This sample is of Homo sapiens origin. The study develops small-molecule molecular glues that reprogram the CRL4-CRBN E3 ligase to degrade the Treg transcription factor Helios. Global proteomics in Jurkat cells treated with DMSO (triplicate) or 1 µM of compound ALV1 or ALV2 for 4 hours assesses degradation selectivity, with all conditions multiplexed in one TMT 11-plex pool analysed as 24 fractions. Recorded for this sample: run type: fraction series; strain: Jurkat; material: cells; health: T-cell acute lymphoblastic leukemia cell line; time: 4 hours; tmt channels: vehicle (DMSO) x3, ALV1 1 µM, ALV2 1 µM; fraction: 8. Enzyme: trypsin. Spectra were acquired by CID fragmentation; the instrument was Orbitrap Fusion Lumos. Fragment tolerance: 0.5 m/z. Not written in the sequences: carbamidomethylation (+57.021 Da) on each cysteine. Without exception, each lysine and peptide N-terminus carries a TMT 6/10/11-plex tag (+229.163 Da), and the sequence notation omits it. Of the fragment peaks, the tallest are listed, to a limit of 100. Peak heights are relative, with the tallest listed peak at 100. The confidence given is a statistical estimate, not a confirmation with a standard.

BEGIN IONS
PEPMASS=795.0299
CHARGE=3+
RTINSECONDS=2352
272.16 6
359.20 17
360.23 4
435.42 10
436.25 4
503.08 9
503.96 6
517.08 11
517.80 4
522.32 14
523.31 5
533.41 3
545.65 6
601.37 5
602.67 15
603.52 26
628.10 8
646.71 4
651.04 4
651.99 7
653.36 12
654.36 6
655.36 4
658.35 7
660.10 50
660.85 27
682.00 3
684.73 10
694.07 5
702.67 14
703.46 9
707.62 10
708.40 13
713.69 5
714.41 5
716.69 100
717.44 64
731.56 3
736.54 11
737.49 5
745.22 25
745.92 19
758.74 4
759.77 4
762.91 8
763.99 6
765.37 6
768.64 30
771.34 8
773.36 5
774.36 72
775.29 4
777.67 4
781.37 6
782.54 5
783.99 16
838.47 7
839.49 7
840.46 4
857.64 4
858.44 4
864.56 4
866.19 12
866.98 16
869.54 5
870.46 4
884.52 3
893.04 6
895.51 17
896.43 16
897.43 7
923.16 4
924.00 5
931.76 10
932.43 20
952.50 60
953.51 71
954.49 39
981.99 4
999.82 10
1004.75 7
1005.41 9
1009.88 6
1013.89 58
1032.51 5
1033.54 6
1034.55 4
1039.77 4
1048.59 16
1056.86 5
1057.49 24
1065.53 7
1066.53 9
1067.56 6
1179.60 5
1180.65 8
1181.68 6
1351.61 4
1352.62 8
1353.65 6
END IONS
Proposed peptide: HSM[+15.9949]GPGGYGDNLGGGQMYSPR, probability 99%
PTMs: oxidation on M3 | Precursor error: -0.2 ppm | Share of listed intensity explained: 34% | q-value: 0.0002 | From protein: Pre-B-cell leukemia transcription factor 2 (PBX2, P40425) | Neutral mass: 2382.068 Da
Assignments: y2 at 272.16; y3 at 359.20; y3 isotope at 360.23; b7 2+ at 435.42; b8 2+ at 517.08; y4 at 522.32; y4 isotope at 523.31; y10 2+ at 533.41; b3 at 601.37; b10 2+ at 602.67; y5 at 653.36; y5 isotope at 654.36; b4 at 658.35; b11 2+ at 660.10; b12-H2O 2+ at 707.62; b12 2+ at 716.69; b13 2+ at 745.22; b14 2+ at 773.36; y6 at 781.37; y7 at 838.47; b16 2+ at 866.19; b7 at 869.54; y8 at 895.51; b17 2+ at 931.76; y9 at 952.50; b8 at 1032.51; y10 at 1065.53; y11 at 1179.60; y13 at 1351.61